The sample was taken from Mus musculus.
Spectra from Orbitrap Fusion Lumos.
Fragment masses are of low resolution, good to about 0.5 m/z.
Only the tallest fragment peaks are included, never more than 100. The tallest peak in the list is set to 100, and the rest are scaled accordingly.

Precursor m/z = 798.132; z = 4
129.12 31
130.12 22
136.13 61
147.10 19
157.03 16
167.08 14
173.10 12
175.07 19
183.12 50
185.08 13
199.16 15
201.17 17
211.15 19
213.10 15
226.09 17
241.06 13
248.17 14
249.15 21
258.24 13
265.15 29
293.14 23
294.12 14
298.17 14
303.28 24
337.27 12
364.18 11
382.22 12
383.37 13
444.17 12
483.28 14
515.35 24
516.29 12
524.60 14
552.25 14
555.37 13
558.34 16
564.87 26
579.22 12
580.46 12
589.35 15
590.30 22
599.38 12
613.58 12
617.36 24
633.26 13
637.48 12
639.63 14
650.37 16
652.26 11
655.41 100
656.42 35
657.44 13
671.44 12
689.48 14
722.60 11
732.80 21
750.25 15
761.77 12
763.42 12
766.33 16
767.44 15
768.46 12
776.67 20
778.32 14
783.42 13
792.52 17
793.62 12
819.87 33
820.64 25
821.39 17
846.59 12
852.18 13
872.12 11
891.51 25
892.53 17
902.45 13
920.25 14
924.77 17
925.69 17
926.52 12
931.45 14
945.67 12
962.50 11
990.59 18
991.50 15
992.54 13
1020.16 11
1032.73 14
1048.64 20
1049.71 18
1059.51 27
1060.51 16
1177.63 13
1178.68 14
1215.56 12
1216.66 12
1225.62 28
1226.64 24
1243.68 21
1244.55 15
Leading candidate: YEALREEVS(ph)PSPLSSSTVEGAQHPPAAATK
Confidence: favoured
Other contenders: YEALREEVSPS(ph)PLSSSTVEGAQHPPAAATK [outside chance]
Localization is not certain.
Taxon: Mus musculus | Measured neutral mass: 3188.499 Da
Fragment annotation for the leading candidate:
ion	m/z
y1	147.10
y2	248.17
y6	558.34
y7	655.41
y8	792.52
y11	1048.64
y12	1177.63
b2	293.14
b3	364.18
b7	891.51
b8	990.59
y1-H2O	129.12
b9-H3PO4	1059.51
a2	265.15
a8	962.50
y16++ or b13++	776.67
y17++ or b14++	819.87
Y immonium	136.13
y7 isotope	656.42
b7 isotope	892.53
b9-H3PO4 isotope	1060.51